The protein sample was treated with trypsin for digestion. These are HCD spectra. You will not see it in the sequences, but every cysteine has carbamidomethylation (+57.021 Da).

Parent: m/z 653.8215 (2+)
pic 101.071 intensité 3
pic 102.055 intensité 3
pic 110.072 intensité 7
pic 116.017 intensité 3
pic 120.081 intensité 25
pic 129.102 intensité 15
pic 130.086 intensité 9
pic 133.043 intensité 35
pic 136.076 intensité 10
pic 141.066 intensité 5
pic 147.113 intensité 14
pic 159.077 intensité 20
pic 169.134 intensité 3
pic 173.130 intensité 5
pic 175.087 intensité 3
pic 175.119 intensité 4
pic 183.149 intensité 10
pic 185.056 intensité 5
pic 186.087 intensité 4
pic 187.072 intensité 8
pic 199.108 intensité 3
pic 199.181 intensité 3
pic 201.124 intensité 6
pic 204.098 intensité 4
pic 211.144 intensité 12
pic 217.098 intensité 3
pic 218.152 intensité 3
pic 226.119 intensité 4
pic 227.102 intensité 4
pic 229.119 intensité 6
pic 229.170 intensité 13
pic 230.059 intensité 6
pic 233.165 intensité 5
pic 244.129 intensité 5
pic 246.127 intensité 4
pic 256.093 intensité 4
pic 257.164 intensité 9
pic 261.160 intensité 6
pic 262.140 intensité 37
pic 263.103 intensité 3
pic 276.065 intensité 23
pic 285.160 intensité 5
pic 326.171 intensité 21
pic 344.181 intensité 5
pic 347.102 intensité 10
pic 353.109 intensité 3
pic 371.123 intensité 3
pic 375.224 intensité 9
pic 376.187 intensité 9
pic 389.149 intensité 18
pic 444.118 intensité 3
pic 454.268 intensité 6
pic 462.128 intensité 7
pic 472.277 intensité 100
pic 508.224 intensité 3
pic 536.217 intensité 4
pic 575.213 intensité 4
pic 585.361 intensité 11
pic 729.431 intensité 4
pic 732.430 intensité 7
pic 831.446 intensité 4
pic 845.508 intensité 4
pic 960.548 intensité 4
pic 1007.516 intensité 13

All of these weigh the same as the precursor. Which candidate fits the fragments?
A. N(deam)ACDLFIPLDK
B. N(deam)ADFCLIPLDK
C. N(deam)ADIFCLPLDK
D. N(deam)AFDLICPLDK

Answer: A, N(deam)ACDLFIPLDK. Matched b and y ions by option: 12 for A, 6 for B, 6 for C and 5 for D.

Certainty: 0.99
Labelled peaks: 472.28 -> y4; 262.14 -> y2; 133.04 -> imm(C(cam)); 120.08 -> imm(F); 276.07 -> int CD; 326.17 -> int PLD; 159.08 -> a2; 389.15 -> int CDL; 129.10 -> y1-H2O; 147.11 -> y1; 211.14 -> int IP; 585.36 -> y5; 183.15 -> int IP-CO; 347.10 -> b3; 375.22 -> y3; 130.09 -> y1-NH3; 376.19 -> int DLF; 187.07 -> b2; 462.13 -> b4; 732.43 -> y6; 201.12 -> int DL-CO; 229.12 -> int DL; 454.27 -> y4-H2O; 261.16 -> int LF; 244.13 -> y2-H2O; 233.17 -> int LF-CO; 845.51 -> y7; 536.22 -> int CDLF; 575.21 -> b5; 960.55 -> y8; 444.12 -> b4-H2O